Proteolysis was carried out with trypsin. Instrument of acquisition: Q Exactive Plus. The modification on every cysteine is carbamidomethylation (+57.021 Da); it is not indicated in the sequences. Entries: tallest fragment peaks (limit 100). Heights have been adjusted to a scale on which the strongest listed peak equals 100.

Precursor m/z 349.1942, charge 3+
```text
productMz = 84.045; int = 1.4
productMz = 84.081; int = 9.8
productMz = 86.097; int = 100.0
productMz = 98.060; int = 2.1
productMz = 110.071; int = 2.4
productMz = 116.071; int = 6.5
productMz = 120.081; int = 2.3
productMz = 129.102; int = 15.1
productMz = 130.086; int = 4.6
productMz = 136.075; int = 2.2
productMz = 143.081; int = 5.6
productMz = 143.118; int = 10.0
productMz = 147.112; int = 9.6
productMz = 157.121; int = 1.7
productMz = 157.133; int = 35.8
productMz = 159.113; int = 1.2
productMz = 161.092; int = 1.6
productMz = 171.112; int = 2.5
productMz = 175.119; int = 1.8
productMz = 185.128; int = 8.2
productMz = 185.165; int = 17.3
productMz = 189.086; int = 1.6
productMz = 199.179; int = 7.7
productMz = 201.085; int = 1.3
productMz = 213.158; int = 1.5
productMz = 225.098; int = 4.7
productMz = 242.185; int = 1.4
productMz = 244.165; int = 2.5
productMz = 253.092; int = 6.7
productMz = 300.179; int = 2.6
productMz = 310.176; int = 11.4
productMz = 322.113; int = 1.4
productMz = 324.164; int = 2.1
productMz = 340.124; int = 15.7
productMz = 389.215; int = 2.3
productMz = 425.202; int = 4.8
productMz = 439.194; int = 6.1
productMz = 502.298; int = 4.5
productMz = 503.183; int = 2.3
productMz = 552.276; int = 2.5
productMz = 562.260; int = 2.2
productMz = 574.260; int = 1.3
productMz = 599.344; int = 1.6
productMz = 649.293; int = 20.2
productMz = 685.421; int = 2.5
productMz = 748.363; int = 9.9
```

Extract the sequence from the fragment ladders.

Since the precursor at m/z 349.1942 has charge 3+, its neutral mass is 1044.561 Da.

y-ion ladder, read starting at the C-terminus, from H2O plus a proton (19.018):
y1 147.112: +128.094 = K
y2 310.176: +163.064 = Y
y3 425.202: +115.026 = D
y4 562.260: +137.058 = H
y5 649.293: +87.033 = S
y6 748.363: +99.070 = V
Delta (MH+ - last y): 297.21 = residues not identified by this step

These steps get as far as <297.21>VSHDYK, leaving the gaps open.

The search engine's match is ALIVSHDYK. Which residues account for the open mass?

- ALI: calculated 297.205, observed 297.21
Whole peptide: calculated 1044.560 Da, measured 1044.561.

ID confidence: 99%
Annotation: 147.112: y1, 310.176: y2, 425.202: y3, 562.260: y4, 649.293: y5, 748.363: y6, 185.128: b2, 129.102: y1-H2O, 130.086: y1-NH3, 157.133: a2, 185.165: internal IV-CO, 213.158: internal IV, 225.098: internal SH, 253.092: internal HD, 322.113: internal SHD-H2O, 324.164: internal VSH, 340.124: internal SHD, 439.194: internal VSHD, 503.183: internal SHDY, 84.081: imm. K-NH3, 86.097: imm. L/I, 110.071: imm. H, 136.075: imm. Y